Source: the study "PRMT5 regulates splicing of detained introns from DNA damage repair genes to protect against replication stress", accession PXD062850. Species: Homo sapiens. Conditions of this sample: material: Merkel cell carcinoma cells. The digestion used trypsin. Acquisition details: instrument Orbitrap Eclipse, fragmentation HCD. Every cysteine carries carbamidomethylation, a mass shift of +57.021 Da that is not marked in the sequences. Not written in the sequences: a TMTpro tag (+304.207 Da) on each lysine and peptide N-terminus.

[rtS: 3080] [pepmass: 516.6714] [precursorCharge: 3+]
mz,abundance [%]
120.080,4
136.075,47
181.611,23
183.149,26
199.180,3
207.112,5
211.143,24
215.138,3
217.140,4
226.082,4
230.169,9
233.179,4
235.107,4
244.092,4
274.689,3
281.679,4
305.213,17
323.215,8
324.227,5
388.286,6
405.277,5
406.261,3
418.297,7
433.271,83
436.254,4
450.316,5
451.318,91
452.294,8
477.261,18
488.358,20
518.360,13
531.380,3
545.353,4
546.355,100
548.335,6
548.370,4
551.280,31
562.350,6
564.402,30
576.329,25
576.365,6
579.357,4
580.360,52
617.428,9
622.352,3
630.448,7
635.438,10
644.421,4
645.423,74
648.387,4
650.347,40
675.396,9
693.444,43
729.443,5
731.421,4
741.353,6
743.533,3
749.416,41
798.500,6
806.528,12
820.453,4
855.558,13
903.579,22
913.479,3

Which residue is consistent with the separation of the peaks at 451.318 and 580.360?
The spacing comes out at 129.042. That corresponds to glutamate (E), residue mass 129.043.

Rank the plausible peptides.
QIVPLLEK 0.99

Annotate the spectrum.
546.355 = b2 | 451.318 = y1 | 433.271 = b1 | 645.423 = b3 | 580.360 = y2 | 693.444 = y3 | 183.149 = internal PL-CO | 211.143 = internal PL | 903.579 = y5 | 305.213 = intact tag | 855.558 = b5 | 518.360 = a2 | 806.528 = y4 | 617.428 = a3 | 452.294 = y5 2+ | 562.350 = y2-H2O | 405.277 = a1 | 324.227 = internal PLL | 281.679 = y2-H2O 2+

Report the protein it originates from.
tRNA (32-2'-O)-methyltransferase regulator THADA (THADA, Q6YHU6), residues 57 to 64.

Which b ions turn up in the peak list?
b1, b2, b3 and b5.

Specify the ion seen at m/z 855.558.
m/z 855.558 corresponds to b5, i.e. the first 5 residues (QIVPL), charge 1+.